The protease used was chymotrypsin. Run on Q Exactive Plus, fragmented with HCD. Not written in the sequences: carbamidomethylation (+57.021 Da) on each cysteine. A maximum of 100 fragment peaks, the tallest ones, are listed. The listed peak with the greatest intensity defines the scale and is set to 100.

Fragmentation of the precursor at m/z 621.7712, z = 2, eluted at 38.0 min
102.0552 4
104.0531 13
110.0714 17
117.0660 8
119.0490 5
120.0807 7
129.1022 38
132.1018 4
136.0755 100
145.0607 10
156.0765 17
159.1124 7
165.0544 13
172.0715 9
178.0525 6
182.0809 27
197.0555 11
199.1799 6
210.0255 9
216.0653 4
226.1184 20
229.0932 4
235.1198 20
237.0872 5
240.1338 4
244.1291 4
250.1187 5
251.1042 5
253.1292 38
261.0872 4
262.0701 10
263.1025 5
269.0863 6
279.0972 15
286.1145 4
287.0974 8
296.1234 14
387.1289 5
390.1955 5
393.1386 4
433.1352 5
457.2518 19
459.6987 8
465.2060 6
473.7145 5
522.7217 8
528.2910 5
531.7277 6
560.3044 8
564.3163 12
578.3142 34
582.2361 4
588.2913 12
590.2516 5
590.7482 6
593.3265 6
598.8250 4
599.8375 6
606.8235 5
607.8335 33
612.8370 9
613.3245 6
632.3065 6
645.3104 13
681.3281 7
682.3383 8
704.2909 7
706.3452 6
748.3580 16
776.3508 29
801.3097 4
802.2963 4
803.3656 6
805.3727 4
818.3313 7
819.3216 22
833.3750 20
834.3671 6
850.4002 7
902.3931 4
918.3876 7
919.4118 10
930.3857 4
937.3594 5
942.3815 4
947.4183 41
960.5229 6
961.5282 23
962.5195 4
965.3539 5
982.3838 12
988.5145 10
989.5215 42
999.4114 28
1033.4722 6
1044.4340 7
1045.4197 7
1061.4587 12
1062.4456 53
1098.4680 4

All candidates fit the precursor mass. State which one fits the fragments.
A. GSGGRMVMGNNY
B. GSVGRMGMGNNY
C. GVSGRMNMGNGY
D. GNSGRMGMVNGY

B

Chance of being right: 99%
Fragment assignments: 104.0531 [immonium M]; 117.0660 [a2]; 136.0755 [immonium Y]; 145.0607 [b2]; 182.0809 [y1]; 226.1184 [b3-H2O]; 244.1291 [b3]; 279.0972 [y2-NH3]; 286.1145 [internal-GNN]; 296.1234 [y2]; 393.1386 [y3-NH3]; 457.2518 [b5]; 465.2060 [b10-H2O 2+]; 522.7217 [b11-NH3 2+]; 588.2913 [b6]; 645.3104 [b7]; 748.3580 [a8]; 776.3508 [b8]; 833.3750 [b9]; 930.3857 [b10-NH3]; 942.3815 [y8]; 947.4183 [b10]; 982.3838 [y9-NH3]; 999.4114 [y9]; 1044.4340 [b11-NH3]; 1061.4587 [b11]